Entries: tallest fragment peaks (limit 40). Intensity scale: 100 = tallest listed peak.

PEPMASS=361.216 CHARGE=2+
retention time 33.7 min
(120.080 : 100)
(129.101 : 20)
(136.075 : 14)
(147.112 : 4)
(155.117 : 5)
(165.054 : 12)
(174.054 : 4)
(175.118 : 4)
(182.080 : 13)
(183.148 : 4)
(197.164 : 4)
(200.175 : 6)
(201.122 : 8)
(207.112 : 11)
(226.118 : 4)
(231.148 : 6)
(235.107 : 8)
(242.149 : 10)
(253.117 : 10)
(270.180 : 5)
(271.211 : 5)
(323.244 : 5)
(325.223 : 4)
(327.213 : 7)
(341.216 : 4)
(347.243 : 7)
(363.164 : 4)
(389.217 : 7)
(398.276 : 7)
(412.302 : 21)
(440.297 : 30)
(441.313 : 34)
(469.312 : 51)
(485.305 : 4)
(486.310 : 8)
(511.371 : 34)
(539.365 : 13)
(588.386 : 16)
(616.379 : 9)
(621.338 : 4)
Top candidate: KVLGAFS (confidence 0.80)
Assigned peaks: 253.117 = y2; 398.276 = b4; 469.312 = b5; 616.379 = b6; 235.107 = y2-H2O; 363.164 = y4-H2O; 323.244 = b3-H2O; 200.175 = a2; 588.386 = a6; 242.149 = internal LGA; 270.180 = internal VLG; 341.216 = internal VLGA; 389.217 = internal LGAF; 120.080 = Imm-F

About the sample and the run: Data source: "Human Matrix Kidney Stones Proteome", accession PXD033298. The sample was sourced from Homo sapiens. Stones ground on dry ice, extracted in guanidine HCl/EDTA, FASP with trypsin digestion, C18 and SDB-RPS StageTip cleanup; nanoLC-MS/MS on Orbitrap Fusion, EasySpray C18, positive mode DDA top 20 HCD. Conditions of this sample: material: kidney matrix stone; clinical group: nephrolithiasis; extract: guanidine HCl/EDTA protein extract, tryptic digest. The protease here was trypsin. Instrument = Orbitrap Fusion.